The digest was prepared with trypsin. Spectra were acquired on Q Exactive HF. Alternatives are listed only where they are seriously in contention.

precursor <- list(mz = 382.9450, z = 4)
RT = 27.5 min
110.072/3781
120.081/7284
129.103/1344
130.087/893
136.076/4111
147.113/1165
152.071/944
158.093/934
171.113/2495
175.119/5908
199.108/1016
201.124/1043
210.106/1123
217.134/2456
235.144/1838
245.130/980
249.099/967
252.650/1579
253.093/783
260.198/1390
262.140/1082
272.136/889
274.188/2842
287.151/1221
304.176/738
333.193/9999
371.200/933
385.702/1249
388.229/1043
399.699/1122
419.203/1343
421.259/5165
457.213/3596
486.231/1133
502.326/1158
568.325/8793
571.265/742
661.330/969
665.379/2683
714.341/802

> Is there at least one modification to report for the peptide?
Yes, the peptide carries deamidation on N3.

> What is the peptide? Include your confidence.
- FRN[Deamidated]LEHDLDNVR (almost certain, 99%)

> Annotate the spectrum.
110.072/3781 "imm(H)"
120.081/7284 "imm(F)"
129.103/1344 "none"
130.087/893 "none"
136.076/4111 "none"
147.113/1165 "none"
152.071/944 "none"
158.093/934 "y1-NH3"
171.113/2495 "none"
175.119/5908 "y1"
199.108/1016 "none"
201.124/1043 "none"
210.106/1123 "b3++"
217.134/2456 "none"
235.144/1838 "none"
245.130/980 "none"
249.099/967 "none"
252.650/1579 "none"
253.093/783 "none"
260.198/1390 "none"
262.140/1082 "none"
272.136/889 "none"
274.188/2842 "y2"
287.151/1221 "b2-NH3"
304.176/738 "b2"
333.193/9999 "none"
371.200/933 "y3-NH3"
385.702/1249 "none"
388.229/1043 "y3"
399.699/1122 "b6++"
419.203/1343 "b3"
421.259/5165 "none"
457.213/3596 "b7++"
486.231/1133 "y4-NH3"
502.326/1158 "none"
568.325/8793 "none"
571.265/742 "b9++"
661.330/969 "b5"
665.379/2683 "none"
714.341/802 "y6-NH3"

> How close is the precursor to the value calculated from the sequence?
Calculation gives m/z 382.9430, hence an error of +5.2 ppm.

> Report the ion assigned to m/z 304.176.
What appears at m/z 304.176 is b2, namely the first 2 residues (FR), charge 1+.